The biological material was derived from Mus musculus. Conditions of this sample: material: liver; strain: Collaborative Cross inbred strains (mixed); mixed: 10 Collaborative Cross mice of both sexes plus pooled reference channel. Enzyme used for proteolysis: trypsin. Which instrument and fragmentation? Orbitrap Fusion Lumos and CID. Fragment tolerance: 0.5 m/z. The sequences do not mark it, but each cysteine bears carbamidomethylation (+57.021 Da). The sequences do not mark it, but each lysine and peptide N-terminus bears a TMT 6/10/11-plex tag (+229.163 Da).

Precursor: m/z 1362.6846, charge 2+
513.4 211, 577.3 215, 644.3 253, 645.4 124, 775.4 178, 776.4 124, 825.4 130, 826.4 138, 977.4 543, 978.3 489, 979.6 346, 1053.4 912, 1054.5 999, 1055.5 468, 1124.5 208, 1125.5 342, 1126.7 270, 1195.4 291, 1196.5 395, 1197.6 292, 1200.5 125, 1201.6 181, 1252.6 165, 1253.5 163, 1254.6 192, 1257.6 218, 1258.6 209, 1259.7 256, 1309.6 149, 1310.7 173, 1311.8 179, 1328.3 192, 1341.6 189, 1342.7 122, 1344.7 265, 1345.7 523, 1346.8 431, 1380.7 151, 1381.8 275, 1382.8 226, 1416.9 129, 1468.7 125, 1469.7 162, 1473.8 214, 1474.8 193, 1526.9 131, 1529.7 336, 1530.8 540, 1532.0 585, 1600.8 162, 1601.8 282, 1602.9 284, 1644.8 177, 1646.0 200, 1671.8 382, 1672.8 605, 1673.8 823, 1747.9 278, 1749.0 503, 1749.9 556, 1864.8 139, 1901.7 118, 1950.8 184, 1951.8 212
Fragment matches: 513.4 [b3+], 577.3 [y4+], 644.3 [b4+], 645.4 [b4+ M+1], 775.4 [b5+], 825.4 [y6+], 977.4 [b7+], 1053.4 [y8+], 1124.5 [b8+], 1195.4 [b9+], 1200.5 [y9+], 1252.6 [b10+], 1253.5 [b10+ M+1], 1257.6 [y10+], 1258.6 [y10+ M+1], 1309.6 [b11+], 1344.7 [y11+], 1380.7 [b12+], 1529.7 [y14+], 1600.8 [y15+], 1671.8 [b15+], 1747.9 [y16+]
Candidate: VALMMSDFAGGASGFPMTFSGGK 99%
Mods: only the fixed ones | Formula: C116[13C]8H192N26[15N]2O34S3 | Calculated mass: 2723.3527 Da | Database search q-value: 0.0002 | Protein match: Cytidine monophosphate-N-acetylneuraminic acid hydroxylase (Cmah, Q61419) | Species: Mus musculus | Measured neutral mass: 2723.355 Da